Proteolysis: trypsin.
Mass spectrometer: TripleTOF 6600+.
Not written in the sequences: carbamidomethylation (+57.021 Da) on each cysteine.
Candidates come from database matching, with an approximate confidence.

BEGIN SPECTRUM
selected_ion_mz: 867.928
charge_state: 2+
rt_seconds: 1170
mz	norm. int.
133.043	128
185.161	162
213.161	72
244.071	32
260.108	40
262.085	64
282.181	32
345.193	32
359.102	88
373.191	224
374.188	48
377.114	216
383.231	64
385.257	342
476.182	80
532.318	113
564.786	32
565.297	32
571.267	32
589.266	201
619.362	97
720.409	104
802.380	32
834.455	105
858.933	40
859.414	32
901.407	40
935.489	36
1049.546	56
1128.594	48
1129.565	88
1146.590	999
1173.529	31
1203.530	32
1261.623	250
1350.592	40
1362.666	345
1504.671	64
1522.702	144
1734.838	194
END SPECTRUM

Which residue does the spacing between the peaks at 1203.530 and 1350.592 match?
Here the gap is 147.062, a match for phenylalanine (F) with its residue mass of 147.068.

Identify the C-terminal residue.
Residue: arginine (R).

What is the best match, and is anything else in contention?
IVCTDPNTNTSFPLR (prob. 0.99)

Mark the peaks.
immonium C(cam) 133.04
a2 185.16
b2 213.16
int. VC 260.11
int. CT 262.09
a3 345.19
int. CTD-18 359.10
b3 373.19
int. CTD 377.11
y3 385.26
int. VCTD 476.18
y4 532.32
y10-18^2 564.79
b5 589.27
y5 619.36
y6 720.41
y14-18^2 802.38
y7 834.46
parent-18^2 858.93
parent-17^2 859.41
b8 901.41
y8 935.49
y9 1049.55
y10-18 1128.59
y10-17 1129.57
y10 1146.59
b11 1203.53
y11 1261.62
b12 1350.59
y12 1362.67
y13-18 1504.67
y13 1522.70

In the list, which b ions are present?
b2, b3, b5, b8, b11 and b12.

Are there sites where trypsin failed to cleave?
No missed sites.

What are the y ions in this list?
y3, y4, y5, y6, y7, y8, y9, y10, y11, y12 and y13.

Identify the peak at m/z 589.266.
The peak at m/z 589.266 belongs to b5, i.e. the first 5 residues (IVCTD), charge 1+.